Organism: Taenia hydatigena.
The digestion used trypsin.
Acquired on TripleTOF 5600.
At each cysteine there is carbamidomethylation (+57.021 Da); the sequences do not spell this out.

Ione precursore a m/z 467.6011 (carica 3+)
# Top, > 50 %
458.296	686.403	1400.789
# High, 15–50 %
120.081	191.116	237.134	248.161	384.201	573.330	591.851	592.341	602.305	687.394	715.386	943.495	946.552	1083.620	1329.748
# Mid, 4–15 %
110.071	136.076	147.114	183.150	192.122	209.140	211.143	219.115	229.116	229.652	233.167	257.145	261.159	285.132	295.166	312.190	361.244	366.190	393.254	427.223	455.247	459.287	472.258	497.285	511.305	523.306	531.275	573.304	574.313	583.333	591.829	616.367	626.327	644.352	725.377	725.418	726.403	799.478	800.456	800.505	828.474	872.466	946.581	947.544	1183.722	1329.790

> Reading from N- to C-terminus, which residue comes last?
Lysine, K.

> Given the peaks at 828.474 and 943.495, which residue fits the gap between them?
The spacing comes out at 115.021. That corresponds to aspartate (D), residue mass 115.027.

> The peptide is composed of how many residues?
12 amino acid residues.

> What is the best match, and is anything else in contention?
AFVHFILDPITK
ID confidence: 0.99
Next best: n/a

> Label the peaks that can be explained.
- 458.296: y4
- 1400.789: precursor
- 686.403: y6
- 715.386: b6
- 687.394: a6
- 591.851: y10++
- 191.116: a2
- 946.552: y8
- 384.201: internal FVH
- 573.330: y5
- 120.081: F immonium
- 237.134: internal VH
- 602.305: b5
- 248.161: y2
- 1329.748: y11
- 1083.620: y9
- 943.495: b8
- 574.313: a5
- 285.132: internal HF
- 799.478: y7
- 472.258: b8++
- 219.115: b2
- 361.244: y3
- 828.474: b7
- 497.285: internal VHFI
- 229.116: internal LD
- 229.652: y4++
- 211.143: internal PI
- 312.190: internal PIT
- 183.150: internal PI-CO
- 110.071: H immonium
- 583.333: y10-NH3++
- 209.140: internal VH-CO
- 261.159: internal FI
- 511.305: internal HFIL
- 147.114: y1
- 455.247: b4

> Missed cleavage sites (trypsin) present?
No missed sites.

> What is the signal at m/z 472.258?
For m/z 472.258, the assignment is b8++: the first 8 residues (AFVHFILD), charge 2+.